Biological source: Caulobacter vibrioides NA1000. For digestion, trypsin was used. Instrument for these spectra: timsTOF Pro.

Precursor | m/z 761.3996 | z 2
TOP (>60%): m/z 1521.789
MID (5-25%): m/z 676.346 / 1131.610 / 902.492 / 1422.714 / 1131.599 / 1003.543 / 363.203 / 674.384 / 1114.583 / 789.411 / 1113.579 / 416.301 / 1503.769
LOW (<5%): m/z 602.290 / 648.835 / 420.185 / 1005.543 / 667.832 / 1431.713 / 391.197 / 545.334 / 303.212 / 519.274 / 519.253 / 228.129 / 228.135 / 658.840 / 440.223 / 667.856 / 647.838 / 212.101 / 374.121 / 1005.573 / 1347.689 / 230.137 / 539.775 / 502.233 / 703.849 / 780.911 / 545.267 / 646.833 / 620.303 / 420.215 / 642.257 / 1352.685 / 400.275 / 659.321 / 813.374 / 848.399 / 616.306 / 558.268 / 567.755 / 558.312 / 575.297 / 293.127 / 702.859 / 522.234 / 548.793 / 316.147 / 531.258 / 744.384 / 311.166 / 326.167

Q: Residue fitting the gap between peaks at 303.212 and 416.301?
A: It works out to 113.089, which fits leucine or isoleucine (L/I) (residue mass 113.084).

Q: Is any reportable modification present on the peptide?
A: None to report.

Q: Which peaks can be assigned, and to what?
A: 303.21 y(2), 416.30 y(3), 545.33 y(4), 674.38 y(5), 789.41 y(6), 902.49 y(7), 1003.54 y(8), 1131.60 y(9), 647.84 y(10)++, 676.35 y(11)++, 1422.71 y(12), 228.14 b(3), 391.20 b(4), 519.25 b(5), 620.30 b(6), 848.40 b(8), 1347.69 b(12), 1113.58 y(9)-H2O, 1114.58 y(9)-NH3, 667.83 y(11)-NH3++, 702.86 y(12)-H2O++, 502.23 b(5)-NH3, 602.29 b(6)-H2O, 363.20 a(4), 1521.79 precursor, 374.12 int DEE, 420.19 int AGYQ

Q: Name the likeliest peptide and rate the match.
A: VAGYQTLDEELKR
Confidence in the match: high, 99%